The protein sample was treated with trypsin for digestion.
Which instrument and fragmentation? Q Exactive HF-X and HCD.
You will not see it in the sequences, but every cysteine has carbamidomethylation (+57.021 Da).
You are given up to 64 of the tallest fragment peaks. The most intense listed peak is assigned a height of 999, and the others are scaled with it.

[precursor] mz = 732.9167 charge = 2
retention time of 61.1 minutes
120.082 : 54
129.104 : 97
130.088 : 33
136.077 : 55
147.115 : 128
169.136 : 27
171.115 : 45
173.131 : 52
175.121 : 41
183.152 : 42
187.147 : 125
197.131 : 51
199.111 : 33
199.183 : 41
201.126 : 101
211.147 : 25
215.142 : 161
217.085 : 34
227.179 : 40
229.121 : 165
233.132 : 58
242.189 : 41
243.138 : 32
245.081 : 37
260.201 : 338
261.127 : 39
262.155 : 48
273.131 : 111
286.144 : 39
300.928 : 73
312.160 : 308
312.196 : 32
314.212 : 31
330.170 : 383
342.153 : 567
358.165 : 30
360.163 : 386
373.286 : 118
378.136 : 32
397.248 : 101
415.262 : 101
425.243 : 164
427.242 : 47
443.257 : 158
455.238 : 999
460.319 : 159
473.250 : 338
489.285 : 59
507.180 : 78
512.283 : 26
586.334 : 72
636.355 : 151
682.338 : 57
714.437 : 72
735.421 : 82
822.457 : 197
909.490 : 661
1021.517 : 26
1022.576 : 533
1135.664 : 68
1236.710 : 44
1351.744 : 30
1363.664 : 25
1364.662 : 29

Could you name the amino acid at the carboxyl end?
Arginine (R).

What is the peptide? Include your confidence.
IDTIISSVFNISR (0.99)

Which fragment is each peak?
120.082 (F immonium); 175.121 (y_1); 187.147 (int TI-CO); 197.131 (int TI-H2O); 199.183 (int II-CO); 201.126 (a_2); 215.142 (int TI); 217.085 (int DT); 227.179 (int II); 229.121 (b_2); 262.155 (y_2); 312.160 (b_3-H2O); 314.212 (int IIS); 330.170 (b_3); 415.262 (a_4); 425.243 (b_4-H2O); 443.257 (b_4); 489.285 (y_4); 636.355 (y_5); 735.421 (y_6); 822.457 (y_7); 909.490 (y_8); 1022.576 (y_9); 1135.664 (y_10); 1236.710 (y_11); 1351.744 (y_12)

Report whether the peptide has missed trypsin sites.
None present.

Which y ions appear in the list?
y1, y2, y4, y5, y6, y7, y8, y9, y10, y11 and y12.

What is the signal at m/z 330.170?
m/z 330.170 represents b_3, namely the first 3 residues (IDT), charge 1+.

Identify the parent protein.
RNA-binding protein (CKN69_12105, A0A2R8A199, Carnobacterium divergens), residues 185 to 197.